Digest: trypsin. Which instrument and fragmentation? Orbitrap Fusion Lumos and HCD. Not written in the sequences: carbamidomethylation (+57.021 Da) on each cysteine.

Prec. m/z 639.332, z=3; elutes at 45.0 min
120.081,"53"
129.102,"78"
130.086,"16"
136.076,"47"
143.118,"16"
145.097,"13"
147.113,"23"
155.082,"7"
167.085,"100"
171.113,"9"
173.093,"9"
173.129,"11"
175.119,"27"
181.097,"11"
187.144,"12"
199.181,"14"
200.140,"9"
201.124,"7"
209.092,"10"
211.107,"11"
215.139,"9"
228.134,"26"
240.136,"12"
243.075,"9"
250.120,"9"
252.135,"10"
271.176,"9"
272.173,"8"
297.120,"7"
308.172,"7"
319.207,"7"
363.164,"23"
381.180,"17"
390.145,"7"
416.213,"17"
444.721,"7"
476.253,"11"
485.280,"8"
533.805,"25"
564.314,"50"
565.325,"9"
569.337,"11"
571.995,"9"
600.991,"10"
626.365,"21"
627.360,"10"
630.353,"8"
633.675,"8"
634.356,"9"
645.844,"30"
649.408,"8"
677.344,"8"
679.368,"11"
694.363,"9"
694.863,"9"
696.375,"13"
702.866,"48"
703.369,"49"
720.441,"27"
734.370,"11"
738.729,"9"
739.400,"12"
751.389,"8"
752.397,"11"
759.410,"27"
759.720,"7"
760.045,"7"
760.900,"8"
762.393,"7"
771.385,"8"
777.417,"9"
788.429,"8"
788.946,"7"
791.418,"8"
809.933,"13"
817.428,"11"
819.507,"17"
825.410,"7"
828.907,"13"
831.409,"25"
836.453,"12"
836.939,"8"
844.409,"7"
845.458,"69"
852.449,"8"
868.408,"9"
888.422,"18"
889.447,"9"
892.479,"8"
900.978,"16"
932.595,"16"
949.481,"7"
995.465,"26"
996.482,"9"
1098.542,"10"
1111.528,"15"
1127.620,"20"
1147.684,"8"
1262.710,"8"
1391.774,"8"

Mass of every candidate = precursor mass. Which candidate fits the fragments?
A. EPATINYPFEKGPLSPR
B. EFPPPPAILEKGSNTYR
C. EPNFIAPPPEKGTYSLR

A, i.e. EPATINYPFEKGPLSPR. Matched b and y ions stand at 11 for A, 3 for B and 5 for C.

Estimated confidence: 99%
Marked peaks: 120.081 is imm(F), 136.076 is imm(Y), 175.119 is y1, 209.092 is b2-H2O, 228.134 is y4-NH3 2+, 272.173 is y2, 381.180 is b4-H2O, 564.314 is y10 2+, 569.337 is y5, 626.365 is y6, 645.844 is y11 2+, 694.363 is y12-NH3 2+, 694.863 is y12-NH3 2+ 13C, 702.866 is y12 2+, 703.369 is y12 2+ 13C, 759.410 is y13 2+, 809.933 is y14 2+, 836.453 is y15-H2O 2+, 836.939 is y15-NH3 2+, 845.458 is y15 2+, 1127.620 is y10